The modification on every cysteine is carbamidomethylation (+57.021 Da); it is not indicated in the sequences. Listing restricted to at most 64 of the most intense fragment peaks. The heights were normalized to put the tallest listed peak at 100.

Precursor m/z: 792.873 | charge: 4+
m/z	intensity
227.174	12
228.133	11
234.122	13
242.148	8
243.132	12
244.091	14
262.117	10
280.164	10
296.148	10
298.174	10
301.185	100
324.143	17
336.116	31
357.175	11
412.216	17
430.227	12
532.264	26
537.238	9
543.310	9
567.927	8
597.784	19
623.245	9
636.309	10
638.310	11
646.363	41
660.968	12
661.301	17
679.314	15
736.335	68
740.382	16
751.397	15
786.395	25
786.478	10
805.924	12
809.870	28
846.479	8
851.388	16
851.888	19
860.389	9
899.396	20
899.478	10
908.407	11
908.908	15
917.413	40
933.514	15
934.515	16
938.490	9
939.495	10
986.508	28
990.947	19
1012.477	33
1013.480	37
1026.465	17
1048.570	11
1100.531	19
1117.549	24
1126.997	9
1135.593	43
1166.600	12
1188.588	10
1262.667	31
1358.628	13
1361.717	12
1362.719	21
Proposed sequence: IDSRPAHSAQMYNFTNFAMSLNELEPGK
Confidence: 90%
Also possible: nothing close
Modified residues: none | Formula: C138H210N38O44S2 | Share of listed intensity explained: 56% | Source protein: Oxysterol-binding protein (OSBPL2, A0A671TZI1) | Protein positions: 365-392
Ions assigned:
* 301.185 = y3
* 430.227 = y4
* 543.310 = y5
* 786.395 = y7
* 899.478 = y8
* 986.508 = y9
* 1117.549 = y10
* 1188.588 = y11
* 532.264 = b10²⁺
* 597.784 = b11²⁺
* 679.314 = b12²⁺
* 736.335 = b13²⁺
* 809.870 = b14²⁺
* 860.389 = b15²⁺
* 917.413 = b16²⁺
* 990.947 = b17²⁺
* 660.968 = b17³⁺
* 1026.465 = b18²⁺
* 412.216 = y4-H2O
* 1100.531 = y10-NH3
* 851.388 = b15-H2O²⁺
* 851.888 = b15-NH3²⁺
* 908.407 = b16-H2O²⁺
* 908.908 = b16-NH3²⁺
* 1126.997 = b20-NH3²⁺
* 228.133 = int(LN)
* 234.122 = int(NF-CO)
* 243.132 = int(EL)
* 244.091 = int(NE)
* 262.117 = int(NF)
* 357.175 = int(LNE)
* 661.301 = b17³⁺ isotope

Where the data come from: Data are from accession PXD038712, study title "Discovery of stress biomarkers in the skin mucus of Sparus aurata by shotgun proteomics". The sample was prepared from Sparus aurata. Sample conditions: material: skin mucus; treatment: hypoxia. The peptides come from proteins digested with trypsin. Analysis was carried out on Q Exactive.